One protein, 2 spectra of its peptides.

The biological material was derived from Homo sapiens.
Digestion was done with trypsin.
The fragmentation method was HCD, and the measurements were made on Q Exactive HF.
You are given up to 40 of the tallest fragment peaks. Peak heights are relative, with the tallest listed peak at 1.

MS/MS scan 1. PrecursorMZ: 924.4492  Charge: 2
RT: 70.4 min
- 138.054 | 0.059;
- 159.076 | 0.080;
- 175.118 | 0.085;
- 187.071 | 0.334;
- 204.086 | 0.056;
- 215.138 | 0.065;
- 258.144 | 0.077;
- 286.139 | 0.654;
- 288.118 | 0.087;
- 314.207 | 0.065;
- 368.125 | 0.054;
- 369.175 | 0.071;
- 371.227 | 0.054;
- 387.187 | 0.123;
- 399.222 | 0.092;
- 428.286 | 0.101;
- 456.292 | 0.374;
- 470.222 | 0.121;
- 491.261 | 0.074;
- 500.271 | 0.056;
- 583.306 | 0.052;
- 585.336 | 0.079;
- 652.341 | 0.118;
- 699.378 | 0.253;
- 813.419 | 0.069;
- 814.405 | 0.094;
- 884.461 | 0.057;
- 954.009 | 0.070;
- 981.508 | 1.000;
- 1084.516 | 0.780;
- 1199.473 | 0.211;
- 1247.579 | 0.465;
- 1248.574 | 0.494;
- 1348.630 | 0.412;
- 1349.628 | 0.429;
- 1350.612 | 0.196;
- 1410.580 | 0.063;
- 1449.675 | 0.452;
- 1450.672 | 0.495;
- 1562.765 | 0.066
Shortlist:
* GEVITTYCPANNEPIAR (prob. 0.99)
Labelled peaks: 159.076 is a_2, 175.118 is y_1, 187.071 is b_2, 215.138 is internal IT, 258.144 is a_3, 286.139 is b_3, 314.207 is internal VIT, 368.125 is internal TYC, 371.227 is a_4, 399.222 is b_4, 456.292 is y_4, 491.261 is y_9²⁺, 500.271 is b_5, 583.306 is b_6-H2O, 585.336 is y_5, 699.378 is y_6, 813.419 is y_7, 884.461 is y_8, 981.508 is y_9, 1084.516 is y_10, 1247.579 is y_11, 1248.574 is y_11+i, 1348.630 is y_12, 1349.628 is y_12+i, 1449.675 is y_13, 1450.672 is y_13+i, 1562.765 is y_14

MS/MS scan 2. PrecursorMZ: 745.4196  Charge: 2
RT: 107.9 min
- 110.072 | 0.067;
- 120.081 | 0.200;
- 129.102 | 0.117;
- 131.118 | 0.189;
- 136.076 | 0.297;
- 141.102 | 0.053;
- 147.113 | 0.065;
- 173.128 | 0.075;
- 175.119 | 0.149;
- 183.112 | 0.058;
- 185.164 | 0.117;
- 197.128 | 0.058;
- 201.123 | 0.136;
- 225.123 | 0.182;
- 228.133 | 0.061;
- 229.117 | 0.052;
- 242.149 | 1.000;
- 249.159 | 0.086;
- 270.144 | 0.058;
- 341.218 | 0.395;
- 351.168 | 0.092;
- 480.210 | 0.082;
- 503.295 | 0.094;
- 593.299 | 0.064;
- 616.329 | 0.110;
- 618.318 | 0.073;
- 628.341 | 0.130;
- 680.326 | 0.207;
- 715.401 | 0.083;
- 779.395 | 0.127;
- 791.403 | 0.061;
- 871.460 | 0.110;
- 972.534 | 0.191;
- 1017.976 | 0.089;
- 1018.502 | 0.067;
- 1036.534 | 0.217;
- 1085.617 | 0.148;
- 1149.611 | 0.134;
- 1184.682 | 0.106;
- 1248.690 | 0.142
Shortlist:
* IQVLGSLVSLEM(ox)GK (prob. 0.99)
Labelled peaks: 129.102 is y_1-H2O, 147.113 is y_1, 173.128 is internal SL-CO, 183.112 is internal SL-H2O, 201.123 is internal SL, 225.123 is b_2-NH3, 228.133 is internal QV, 242.149 is b_2, 341.218 is b_3, 351.168 is y_3, 480.210 is y_4, 593.299 is y_5, 616.329 is y_12-NH3²⁺, 680.326 is y_6, 715.401 is y_7-CH4SO, 779.395 is y_7, 972.534 is y_10-CH4SO, 1036.534 is y_10, 1085.617 is y_11-CH4SO, 1149.611 is y_11, 1184.682 is y_12-CH4SO, 1248.690 is y_12

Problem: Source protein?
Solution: Alpha-aminoadipic semialdehyde dehydrogenase (ALDH7A1, P49419).

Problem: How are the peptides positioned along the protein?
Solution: GEVITTYCPANNEPIAR (63-79), IQVLGSLVSLEMGK (125-138).

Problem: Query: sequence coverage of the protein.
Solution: The covered part amounts to 31 of 539 residues (6%).